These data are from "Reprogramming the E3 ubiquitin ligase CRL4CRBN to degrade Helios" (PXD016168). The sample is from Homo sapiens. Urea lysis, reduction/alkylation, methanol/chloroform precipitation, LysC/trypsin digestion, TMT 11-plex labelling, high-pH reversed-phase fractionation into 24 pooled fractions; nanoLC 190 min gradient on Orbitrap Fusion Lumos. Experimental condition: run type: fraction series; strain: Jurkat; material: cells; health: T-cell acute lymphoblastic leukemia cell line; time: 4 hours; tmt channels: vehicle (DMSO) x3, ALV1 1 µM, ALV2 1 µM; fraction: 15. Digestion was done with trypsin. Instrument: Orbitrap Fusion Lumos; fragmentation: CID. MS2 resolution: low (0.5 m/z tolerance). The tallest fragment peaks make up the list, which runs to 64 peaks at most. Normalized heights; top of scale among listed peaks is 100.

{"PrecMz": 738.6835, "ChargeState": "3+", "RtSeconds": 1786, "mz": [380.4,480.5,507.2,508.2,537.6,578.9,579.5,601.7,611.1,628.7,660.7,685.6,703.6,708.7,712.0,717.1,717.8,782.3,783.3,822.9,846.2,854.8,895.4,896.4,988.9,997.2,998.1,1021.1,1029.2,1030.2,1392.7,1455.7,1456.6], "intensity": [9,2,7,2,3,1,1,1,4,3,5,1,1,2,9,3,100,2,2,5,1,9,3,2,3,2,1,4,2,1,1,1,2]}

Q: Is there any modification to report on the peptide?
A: Yes, it carries a TMT 6/10/11-plex tag on the N-terminus, a TMT 6/10/11-plex tag on K1, oxidation on M7, carbamidomethylation on C10 and carbamidomethylation on C13.

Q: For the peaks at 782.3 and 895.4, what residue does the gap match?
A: For a gap of 113.1, the match is leucine or isoleucine (L/I), with residue mass 113.1.

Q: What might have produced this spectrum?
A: [TMT6plex]-K[TMT6plex]GDAENM[Oxidation]VLC[Carbamidomethyl]DGC[Carbamidomethyl]DR (0.99)

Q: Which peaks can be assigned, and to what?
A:
- 380.4: b3 2+
- 854.8: b11 2+
- 507.2: y4
- 660.7: b8 2+
- 611.1: b7 2+
- 537.6: b6 2+
- 628.7: y10 2+
- 895.4: y7
- 717.1: b9 2+
- 508.2: y4 13C
- 480.5: b5 2+
- 782.3: y6
- 896.4: y7 13C
- 1455.7: y12